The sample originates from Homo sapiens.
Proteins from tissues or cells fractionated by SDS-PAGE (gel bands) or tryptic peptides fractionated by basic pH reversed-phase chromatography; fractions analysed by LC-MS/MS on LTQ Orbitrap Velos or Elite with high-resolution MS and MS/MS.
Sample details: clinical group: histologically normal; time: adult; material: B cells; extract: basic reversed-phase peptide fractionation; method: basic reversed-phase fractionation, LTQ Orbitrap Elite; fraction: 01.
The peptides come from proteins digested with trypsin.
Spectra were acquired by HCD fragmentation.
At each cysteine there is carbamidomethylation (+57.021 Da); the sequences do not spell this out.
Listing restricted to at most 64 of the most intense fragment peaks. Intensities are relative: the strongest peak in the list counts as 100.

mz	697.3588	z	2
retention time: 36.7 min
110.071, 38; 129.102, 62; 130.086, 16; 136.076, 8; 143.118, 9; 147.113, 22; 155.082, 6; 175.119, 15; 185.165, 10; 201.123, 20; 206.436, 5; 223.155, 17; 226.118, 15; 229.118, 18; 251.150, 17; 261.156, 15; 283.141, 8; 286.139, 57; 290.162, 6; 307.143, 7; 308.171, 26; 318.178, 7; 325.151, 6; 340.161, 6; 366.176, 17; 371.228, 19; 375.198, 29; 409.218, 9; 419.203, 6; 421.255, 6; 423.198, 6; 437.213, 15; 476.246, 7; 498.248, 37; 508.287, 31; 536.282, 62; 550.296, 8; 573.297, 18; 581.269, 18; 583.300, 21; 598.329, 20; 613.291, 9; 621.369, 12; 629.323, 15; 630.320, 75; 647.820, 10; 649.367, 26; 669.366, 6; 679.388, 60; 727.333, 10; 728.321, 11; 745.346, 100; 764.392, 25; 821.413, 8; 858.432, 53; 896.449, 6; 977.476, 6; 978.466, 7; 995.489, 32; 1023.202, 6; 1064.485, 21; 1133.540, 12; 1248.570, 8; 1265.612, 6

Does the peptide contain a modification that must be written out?
The answer is yes: deamidation on N7.

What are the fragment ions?
ion	m/z
y1 +K	147.113
y2 +N	261.156
y3 +G	318.178
y4 +G	375.198
y5 +T	476.246
y6 +P	573.297
y7 +G	630.320
y8 +N[Deamidated]	745.346
y9 +I	858.432
y10 +H	995.489
y10++	498.248
y12++ +GL	583.300
y13++ +E	647.820
b2 +VE	229.118
b3 +G	286.139
b5 +LH	536.282
b6 +I	649.367
b7 +N[Deamidated]	764.392
b8 +G	821.413
y1-H2O	129.102
y1-NH3	130.086
y7-NH3	613.291
y8-H2O	727.333
y8-NH3	728.321
y10-H2O	977.476
y10-NH3	978.466
a2	201.123
a5	508.287
a6	621.369
internal-GP	155.082
internal-LH-CO	223.155
internal-LH	251.150
internal-GLH	308.171
internal-HIN[Deamidated]	366.176
internal-GLHI	421.255
internal-HIN[Deamidated]G	423.198
internal-EGLH	437.213
imm. H	110.071

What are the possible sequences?
VEGLHIN[Deamidated]GPTGGNK (prob. 0.99)

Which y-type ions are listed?
y1, y2, y3, y4, y5, y6, y7, y8, y9, y10, y12 and y13.

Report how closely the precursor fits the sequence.
Compared with the calculated m/z (697.3571), the error amounts to +2.4 ppm.